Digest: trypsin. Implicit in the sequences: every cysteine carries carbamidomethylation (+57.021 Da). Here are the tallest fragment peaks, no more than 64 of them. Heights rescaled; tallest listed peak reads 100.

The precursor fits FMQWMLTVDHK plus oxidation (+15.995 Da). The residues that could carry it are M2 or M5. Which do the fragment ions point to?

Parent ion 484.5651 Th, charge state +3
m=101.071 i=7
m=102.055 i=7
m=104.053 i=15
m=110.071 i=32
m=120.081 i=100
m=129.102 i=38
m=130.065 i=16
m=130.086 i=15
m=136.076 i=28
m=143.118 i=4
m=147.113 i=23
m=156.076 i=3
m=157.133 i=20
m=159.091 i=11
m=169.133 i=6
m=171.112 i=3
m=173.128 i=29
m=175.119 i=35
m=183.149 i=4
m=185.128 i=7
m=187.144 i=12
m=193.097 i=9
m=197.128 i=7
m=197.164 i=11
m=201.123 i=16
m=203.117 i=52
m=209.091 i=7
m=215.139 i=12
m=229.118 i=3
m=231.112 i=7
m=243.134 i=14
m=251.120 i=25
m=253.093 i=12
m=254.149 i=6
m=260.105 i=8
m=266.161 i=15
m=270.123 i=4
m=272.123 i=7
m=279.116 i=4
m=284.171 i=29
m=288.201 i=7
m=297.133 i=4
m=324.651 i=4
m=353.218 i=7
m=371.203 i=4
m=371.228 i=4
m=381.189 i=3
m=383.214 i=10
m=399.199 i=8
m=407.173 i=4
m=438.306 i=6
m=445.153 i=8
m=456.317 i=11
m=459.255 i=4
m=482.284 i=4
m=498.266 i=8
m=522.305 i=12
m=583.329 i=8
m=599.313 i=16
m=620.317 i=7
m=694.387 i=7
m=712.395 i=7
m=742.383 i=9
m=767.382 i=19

The answer is M5, corresponding to FMQWM[+15.9949]LTVDHK. Localization to M5 is in line with b2 at 279.116 and b3 at 407.173; localization to M2 is not.

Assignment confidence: 99%
Assigned peaks:
- 147.113: y1
- 284.171: y2
- 399.199: y3
- 498.266: y4
- 599.313: y5
- 712.395: y6
- 279.116: b2
- 407.173: b3
- 129.102: y1-H2O
- 130.086: y1-NH3
- 266.161: y2-H2O
- 381.189: y3-H2O
- 694.387: y6-H2O
- 251.120: a2
- 101.071: imm(Q)
- 104.053: imm(M)
- 110.071: imm(H)
- 120.081: imm(F)
- 159.091: imm(W)